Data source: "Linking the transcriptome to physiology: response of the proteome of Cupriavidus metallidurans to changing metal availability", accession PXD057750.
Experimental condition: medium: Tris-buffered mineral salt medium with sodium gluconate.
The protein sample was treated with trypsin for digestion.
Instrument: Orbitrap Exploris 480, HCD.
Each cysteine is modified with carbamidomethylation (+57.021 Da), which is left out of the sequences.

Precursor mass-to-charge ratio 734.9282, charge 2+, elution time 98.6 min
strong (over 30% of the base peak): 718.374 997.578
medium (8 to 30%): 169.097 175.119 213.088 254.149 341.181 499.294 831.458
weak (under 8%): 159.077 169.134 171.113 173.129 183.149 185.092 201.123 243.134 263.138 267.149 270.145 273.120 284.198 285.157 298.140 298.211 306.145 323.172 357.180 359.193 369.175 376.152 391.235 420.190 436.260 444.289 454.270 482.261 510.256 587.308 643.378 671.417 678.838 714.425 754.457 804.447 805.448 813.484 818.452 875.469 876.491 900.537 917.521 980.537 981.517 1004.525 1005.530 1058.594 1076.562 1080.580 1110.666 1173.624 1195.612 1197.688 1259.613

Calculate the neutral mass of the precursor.
Neutral mass = 2 × (m/z − 1.00728) = 1467.842 Da.

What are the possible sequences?
ASLSLPSVQQAIVR
Est. probability: 99%

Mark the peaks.
y(1) at 175.119, y(6) at 714.425, y(7) at 813.484, y(8) at 900.537, y(9) at 997.578, y(9) 2+ at 499.294, y(10) at 1110.666, y(11) at 1197.688, b(2) at 159.077, b(4) at 359.193, b(3)-H2O at 254.149, b(4)-H2O at 341.181, b(5)-H2O at 454.270, internal SL-CO at 173.129, internal PS at 185.092, internal SL at 201.123, internal AIV at 284.198

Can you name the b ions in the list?
b2 and b4.

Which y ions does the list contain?
y1, y6, y7, y8, y9, y10 and y11.

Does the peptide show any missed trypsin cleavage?
The peptide contains none.

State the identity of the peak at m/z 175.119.
The ion y(1) gives the peak at m/z 175.119; it corresponds to the last residue (R), charge 1+.